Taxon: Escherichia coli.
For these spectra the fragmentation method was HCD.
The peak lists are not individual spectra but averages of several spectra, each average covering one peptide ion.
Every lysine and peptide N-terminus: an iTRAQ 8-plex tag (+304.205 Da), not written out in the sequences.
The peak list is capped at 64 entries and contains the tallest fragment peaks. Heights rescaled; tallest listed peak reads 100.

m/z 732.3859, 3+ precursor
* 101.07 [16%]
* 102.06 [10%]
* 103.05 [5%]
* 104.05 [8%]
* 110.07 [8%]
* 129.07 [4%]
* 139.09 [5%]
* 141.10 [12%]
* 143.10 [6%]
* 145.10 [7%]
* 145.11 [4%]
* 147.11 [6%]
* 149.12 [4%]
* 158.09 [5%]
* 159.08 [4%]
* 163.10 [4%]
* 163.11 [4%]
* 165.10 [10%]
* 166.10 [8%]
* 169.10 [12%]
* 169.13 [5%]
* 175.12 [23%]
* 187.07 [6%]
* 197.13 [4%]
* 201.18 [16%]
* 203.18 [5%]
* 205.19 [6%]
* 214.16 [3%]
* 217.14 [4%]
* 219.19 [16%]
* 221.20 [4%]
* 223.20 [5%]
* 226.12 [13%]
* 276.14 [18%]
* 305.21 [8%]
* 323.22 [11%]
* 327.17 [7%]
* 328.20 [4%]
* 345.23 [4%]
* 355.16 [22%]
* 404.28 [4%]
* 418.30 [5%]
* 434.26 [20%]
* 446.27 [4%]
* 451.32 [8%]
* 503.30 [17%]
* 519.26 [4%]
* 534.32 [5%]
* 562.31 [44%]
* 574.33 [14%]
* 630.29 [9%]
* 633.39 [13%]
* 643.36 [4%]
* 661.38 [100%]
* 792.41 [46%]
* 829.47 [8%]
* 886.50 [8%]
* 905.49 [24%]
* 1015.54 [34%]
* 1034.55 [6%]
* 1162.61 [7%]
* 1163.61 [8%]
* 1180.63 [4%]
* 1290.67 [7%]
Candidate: EQVPAGEFQIMSAGTGIR
Match probability: 99%
Molecular formula: C88[13C]7H155N26[15N]O30S
Theoretical neutral mass: 2194.1359 Da
Bond coverage: 13 of 17
Protein's organism: Escherichia coli
Order not fixed by the main ion series: V3-A5, M11-S12, G16-I17
What each peak is: 101.07 = imm Q, 102.06 = imm E, 104.05 = imm M, 129.07 = int AG, 141.10 = int PA-CO, 158.09 = y1-NH3, 159.08 = int SA, 169.10 = int PA, 169.13 = int VP-CO, 175.12 = y1, 187.07 = int GE, 197.13 = int VP, 226.12 = int PAG, 276.14 = int FQ, 305.21 = whole tag, 328.20 = y3-NH3, 345.23 = y3, 355.16 = int PAGE, 434.26 = b1, 446.27 = y4, 503.30 = y5, 534.32 = a2, 562.31 = b2, 574.33 = y6, 630.29 = int PAGEFQ, 633.39 = a3, 792.41 = y8, 829.47 = b5, 886.50 = b6, 905.49 = y9, 1015.54 = b7, 1162.61 = b8, 1163.61 = b8 isotope, 1180.63 = y11, 1290.67 = b9